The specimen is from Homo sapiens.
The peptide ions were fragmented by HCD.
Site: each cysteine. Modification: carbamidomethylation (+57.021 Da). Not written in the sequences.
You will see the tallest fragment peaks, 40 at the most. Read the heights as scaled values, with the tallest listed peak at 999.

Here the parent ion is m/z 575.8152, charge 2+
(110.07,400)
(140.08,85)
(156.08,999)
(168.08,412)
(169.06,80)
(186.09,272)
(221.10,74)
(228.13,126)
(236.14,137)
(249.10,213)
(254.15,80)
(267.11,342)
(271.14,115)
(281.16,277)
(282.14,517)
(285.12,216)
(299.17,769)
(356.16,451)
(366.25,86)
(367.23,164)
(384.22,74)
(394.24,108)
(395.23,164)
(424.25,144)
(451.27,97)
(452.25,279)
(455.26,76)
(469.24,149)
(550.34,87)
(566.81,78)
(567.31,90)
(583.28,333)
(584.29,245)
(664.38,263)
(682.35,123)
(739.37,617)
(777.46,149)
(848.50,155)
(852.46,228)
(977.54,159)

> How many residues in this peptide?
Residue count: 11.

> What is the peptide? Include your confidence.
QGLLGVNIAEH
Estimated confidence: almost certain
Also possible: none

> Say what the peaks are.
[(156.08, "y1 +H"), (285.12, "y2 +E"), (356.16, "y3 +A"), (469.24, "y4 +I"), (583.28, "y5 +N"), (682.35, "y6 +V"), (739.37, "y7 +G"), (852.46, "y8 +L"), (186.09, "b2 +QG"), (299.17, "b3 +L"), (267.11, "y2-18"), (168.08, "b2-18"), (169.06, "b2-17"), (281.16, "b3-18"), (282.14, "b3-17"), (394.24, "b4-18"), (395.23, "b4-17"), (451.27, "b5-18"), (452.25, "b5-17"), (550.34, "b6-18"), (664.38, "b7-18"), (777.46, "b8-18"), (848.50, "b9-18"), (977.54, "b10-18"), (566.81, "precursor-18^2"), (228.13, "internal NI"), (271.14, "internal GVN"), (110.07, "Imm-H"), (567.31, "precursor-18^2 iso1")]

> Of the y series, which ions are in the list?
y1, y2, y3, y4, y5, y6, y7 and y8.

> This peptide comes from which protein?
Long-chain specific acyl-CoA dehydrogenase, mitochondrial (ACADL, P28330), residues 96 to 106.

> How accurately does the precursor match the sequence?
The calculated m/z is 575.8144, so the error is +1.4 ppm.